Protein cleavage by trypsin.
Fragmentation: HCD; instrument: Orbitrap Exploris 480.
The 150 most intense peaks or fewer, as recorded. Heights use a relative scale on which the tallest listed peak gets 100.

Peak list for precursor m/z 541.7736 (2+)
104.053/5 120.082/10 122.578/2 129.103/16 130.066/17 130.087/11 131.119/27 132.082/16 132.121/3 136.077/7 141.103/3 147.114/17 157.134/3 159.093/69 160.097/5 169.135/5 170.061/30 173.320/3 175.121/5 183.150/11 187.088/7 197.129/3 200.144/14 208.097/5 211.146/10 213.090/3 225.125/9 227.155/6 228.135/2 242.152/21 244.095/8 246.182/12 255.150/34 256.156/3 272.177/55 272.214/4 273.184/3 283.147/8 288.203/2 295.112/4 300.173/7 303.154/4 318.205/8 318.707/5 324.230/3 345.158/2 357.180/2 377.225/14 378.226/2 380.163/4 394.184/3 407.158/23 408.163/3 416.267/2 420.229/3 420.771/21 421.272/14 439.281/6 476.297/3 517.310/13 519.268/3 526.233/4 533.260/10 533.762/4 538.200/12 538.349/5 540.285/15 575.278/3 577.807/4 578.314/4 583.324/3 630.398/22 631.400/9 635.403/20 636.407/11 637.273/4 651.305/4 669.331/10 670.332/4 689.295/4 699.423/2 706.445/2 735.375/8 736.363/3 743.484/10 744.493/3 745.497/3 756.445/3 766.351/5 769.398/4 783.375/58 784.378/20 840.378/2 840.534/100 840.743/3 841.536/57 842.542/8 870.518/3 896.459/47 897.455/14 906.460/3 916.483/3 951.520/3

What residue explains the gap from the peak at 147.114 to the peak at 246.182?
The separation is 99.068, consistent with valine (V) at residue mass 99.068.

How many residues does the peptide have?
The peptide is 8 residues long.

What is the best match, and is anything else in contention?
WLNEYMVK
How sure: 0.99

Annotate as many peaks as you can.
{"104.053": "Imm-M", "129.103": "y1-H2O", "130.087": "y1-NH3", "136.077": "Imm-Y", "147.114": "y1", "159.093": "Imm-W", "160.097": "Imm-W iso1", "246.182": "y2", "272.177": "a2", "273.184": "a2 iso1", "300.173": "b2", "357.180": "int(LNE)", "377.225": "y3", "378.226": "y3 iso1", "394.184": "int(YMV)", "407.158": "int(NEY)", "408.163": "int(NEY) iso1", "526.233": "b4-NH3", "533.260": "precursor-NH3++", "533.762": "precursor-NH3++ iso1", "538.200": "int(NEYM)", "669.331": "y5", "670.332": "y5 iso1", "689.295": "b5-NH3", "766.351": "y6-NH3", "783.375": "y6", "784.378": "y6 iso1", "896.459": "y7", "897.455": "y7 iso1"}
Probably mixed in: LQPLLTQLR (2+), giving y1 175.121, b2 242.152, y2 288.203, y3 416.267, y4 517.310, y5 630.398, y6 743.484, y7 840.534